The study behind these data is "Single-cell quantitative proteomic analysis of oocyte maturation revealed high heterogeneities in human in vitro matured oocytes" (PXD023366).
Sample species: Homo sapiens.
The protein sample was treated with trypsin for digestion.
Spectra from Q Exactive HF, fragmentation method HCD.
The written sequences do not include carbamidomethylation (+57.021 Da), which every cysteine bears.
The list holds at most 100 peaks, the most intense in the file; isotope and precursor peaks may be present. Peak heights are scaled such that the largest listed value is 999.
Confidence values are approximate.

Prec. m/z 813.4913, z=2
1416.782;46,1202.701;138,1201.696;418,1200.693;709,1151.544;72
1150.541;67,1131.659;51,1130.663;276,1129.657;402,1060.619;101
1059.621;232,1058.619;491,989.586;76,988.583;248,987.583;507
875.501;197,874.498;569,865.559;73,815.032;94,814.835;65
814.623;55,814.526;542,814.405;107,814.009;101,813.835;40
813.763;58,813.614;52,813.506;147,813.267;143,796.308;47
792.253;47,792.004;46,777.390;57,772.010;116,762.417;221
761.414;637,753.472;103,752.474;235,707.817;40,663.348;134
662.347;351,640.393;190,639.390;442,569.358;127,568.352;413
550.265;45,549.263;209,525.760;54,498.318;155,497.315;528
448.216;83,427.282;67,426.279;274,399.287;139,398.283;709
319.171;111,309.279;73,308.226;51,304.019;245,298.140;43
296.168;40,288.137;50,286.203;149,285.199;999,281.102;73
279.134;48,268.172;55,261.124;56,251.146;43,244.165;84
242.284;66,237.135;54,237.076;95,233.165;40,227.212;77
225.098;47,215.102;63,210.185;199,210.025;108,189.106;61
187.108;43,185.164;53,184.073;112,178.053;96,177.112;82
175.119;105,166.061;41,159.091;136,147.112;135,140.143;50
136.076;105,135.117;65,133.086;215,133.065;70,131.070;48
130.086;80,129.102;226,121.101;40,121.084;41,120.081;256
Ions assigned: 175.119 is y1 +R; 662.347 is y5; 761.414 is y6 +V; 874.498 is y7 +L; 987.583 is y8 +I; 1058.619 is y9 +A; 568.352 is b5; 639.390 is b6 +A; 752.474 is b7 +I; 865.559 is b8 +L; 497.315 is int(LQRV); 498.318 is int(LQRV) M+1; 569.358 is b5 M+1; 640.393 is b6 M+1; 663.348 is y5 M+1; 753.472 is b7 M+1; 762.417 is y6 M+1; 875.501 is y7 M+1; 988.583 is y8 M+1; 989.586 is y8 M+2; 1059.621 is y9 M+1; 1060.619 is y9 M+2
Potential peptides: {"ALQRVAILVPHRN(-17.03)R": 0.35}